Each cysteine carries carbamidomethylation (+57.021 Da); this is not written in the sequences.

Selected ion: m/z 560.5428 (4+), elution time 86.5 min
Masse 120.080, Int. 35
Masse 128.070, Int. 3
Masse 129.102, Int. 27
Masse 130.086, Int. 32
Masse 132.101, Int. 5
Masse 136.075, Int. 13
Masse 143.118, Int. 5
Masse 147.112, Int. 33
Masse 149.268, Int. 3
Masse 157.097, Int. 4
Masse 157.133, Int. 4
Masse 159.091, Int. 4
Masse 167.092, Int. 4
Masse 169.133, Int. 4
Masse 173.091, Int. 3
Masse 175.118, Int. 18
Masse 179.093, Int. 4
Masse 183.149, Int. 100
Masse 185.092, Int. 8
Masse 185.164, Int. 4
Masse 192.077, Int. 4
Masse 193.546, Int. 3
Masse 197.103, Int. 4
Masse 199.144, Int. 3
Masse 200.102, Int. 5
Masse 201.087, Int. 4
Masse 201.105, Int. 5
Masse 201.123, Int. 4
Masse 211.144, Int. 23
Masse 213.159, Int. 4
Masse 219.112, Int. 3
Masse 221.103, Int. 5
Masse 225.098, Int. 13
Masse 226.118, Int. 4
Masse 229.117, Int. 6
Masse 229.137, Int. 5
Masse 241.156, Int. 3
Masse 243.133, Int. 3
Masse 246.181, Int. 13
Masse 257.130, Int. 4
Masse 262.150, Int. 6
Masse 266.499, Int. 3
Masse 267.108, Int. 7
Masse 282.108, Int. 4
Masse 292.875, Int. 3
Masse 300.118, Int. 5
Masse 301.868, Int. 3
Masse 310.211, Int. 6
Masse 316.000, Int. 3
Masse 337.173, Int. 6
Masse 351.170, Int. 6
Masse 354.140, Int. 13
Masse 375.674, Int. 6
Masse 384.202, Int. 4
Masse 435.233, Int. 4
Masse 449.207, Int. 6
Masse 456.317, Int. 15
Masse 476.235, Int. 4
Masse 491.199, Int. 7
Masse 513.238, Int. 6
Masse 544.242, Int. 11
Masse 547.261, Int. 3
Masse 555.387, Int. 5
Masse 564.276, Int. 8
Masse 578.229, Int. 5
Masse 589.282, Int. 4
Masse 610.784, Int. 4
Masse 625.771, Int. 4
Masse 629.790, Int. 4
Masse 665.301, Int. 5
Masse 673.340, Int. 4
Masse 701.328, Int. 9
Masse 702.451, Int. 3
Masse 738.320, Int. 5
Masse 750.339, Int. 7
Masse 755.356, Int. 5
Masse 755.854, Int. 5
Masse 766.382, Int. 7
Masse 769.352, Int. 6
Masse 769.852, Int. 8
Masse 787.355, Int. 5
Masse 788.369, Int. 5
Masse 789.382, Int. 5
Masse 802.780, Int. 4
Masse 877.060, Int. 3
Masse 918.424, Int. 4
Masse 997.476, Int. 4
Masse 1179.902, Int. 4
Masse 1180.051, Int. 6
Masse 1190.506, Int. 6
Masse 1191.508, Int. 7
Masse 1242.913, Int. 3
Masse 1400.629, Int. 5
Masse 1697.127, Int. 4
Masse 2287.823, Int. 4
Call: [+26.0157]-AISHEHSPSDLEAHFVPLVK
How sure: 0.85
Mods: an acetaldehyde adduct on the N-terminus; Precursor error: -0.5 ppm; Matched intensity: 64%; Backbone bonds with an ion: 13 of 19; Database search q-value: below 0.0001; From protein: Serine/threonine-protein phosphatase 2A 65 kDa regulatory subunit A alpha isoform (PPP2R1A, P30153); Species: Homo sapiens; Precursor neutral mass: 2238.142 Da
Explained peaks: y(1) = 147.112 | y(2) = 246.181 | y(4) = 456.317 | y(5) = 555.387 | y(6) = 702.451 | b(2) = 211.144 | b(4) = 435.233 | b(5) = 564.276 | b(6) = 701.328 | b(6)++ = 351.170 | b(7) = 788.369 | b(10)++ = 544.242 | b(12)++ = 665.301 | b(13) = 1400.629 | b(14)++ = 769.352 | b(14)+++ = 513.238 | y(1)-H2O = 129.102 | y(1)-NH3 = 130.086 | a(2) = 183.149 | a(6) = 673.340 | SP-CO internal = 157.097 | EA-CO internal = 173.091 | SP internal = 185.092 | LV-CO internal = 185.164 | SH-CO internal = 197.103 | EA internal = 201.087 | IS internal = 201.123 | LV internal = 213.159 | SH internal = 225.098 | DL internal = 229.117 | LE internal = 243.133 | HE internal = 267.108 | PSD-H2O internal = 282.108 | PSD internal = 300.118 | VPL internal = 310.211 | SHE internal = 354.140 | HFV internal = 384.202 | SHEH internal = 491.199 | imm F = 120.080 | b(14)++ M+1 = 769.852

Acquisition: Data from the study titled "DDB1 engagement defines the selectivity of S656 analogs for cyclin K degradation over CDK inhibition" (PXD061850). The sample was sourced from Homo sapiens. The sample: strain: OCI-AML5; material: cells. enzyme=trypsin. Instrument: Q Exactive HF; fragmentation: HCD.